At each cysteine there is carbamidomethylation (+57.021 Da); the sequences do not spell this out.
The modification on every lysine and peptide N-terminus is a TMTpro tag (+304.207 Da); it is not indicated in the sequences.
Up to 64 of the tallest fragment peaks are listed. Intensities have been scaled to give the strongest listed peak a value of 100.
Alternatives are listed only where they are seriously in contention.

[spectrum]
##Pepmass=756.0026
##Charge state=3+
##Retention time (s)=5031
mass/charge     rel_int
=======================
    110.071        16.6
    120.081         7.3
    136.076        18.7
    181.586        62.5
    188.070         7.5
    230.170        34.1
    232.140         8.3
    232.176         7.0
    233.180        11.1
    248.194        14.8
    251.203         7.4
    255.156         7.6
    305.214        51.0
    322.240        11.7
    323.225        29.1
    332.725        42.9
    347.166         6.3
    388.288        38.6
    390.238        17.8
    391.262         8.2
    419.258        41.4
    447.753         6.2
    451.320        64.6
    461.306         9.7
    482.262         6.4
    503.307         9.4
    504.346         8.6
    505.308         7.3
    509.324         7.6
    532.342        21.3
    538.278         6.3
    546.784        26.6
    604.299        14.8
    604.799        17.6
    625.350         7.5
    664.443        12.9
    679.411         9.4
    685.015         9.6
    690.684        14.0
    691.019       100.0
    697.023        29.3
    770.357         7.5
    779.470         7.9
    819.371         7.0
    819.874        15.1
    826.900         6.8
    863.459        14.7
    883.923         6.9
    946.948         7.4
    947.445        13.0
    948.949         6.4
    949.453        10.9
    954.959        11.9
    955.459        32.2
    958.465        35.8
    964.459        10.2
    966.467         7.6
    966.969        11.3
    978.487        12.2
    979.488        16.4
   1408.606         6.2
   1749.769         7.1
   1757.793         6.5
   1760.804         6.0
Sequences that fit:
1) NLFS[Phospho]DDES[Phospho]DDGRK (confidence 99%)
Calculated mass: 2264.9849 Da; Precursor mass error: +0.5 ppm; Protein match: Replication factor C subunit 1 (PF3D7_0219600, O96271); Residues: 7-19; Organism: Plasmodium falciparum
Peaks accounted for: 120.081 [imm F]; 305.214 [whole tag]; 332.725 [y3^2]; 390.238 [y4^2]; 391.262 [a1]; 419.258 [b1]; 447.753 [y5^2]; 451.320 [y1]; 482.262 [y6-H3PO4^2]; 504.346 [a2]; 532.342 [b2]; 546.784 [y7-H3PO4^2]; 604.299 [y8-H3PO4^2]; 604.799 [y8-H3PO4^2 13C]; 664.443 [y3]; 679.411 [b3]; 779.470 [y4]; 863.459 [b5-H3PO4]; 978.487 [b6-H3PO4]; 1749.769 [y12-H3PO4]

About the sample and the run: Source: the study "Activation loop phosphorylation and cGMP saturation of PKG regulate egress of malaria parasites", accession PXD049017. Organism: Plasmodium falciparum 3D7. The study examines how stimulation loop phosphorylation (T695) and cGMP binding regulate the Plasmodium falciparum cGMP-dependent protein kinase PKG during egress. Schizonts from a PKG-GFP control line and rapamycin-treated T695A and T695E mutant lines were synchronised with compound 2, released for 15 minutes, and profiled by TMTpro 18-plex phosphoproteomics. All conditions are mixed in each run. Sample conditions: strain: 3D7; material: schizonts; treatment: compound 2 for 2 h then washout for 15 min; extract: phosphopeptides (SMOAC TiO2 and Fe-NTA), high pH reversed-phase fraction; tmt mix: PKG-GFP control, pkg T695A and pkg T695E lines (rapamycin treated), 3 biological x 2 technical replicates; fraction: 4. The protease used was trypsin. Tandem mass spectra were obtained on Orbitrap Eclipse by means of HCD fragmentation.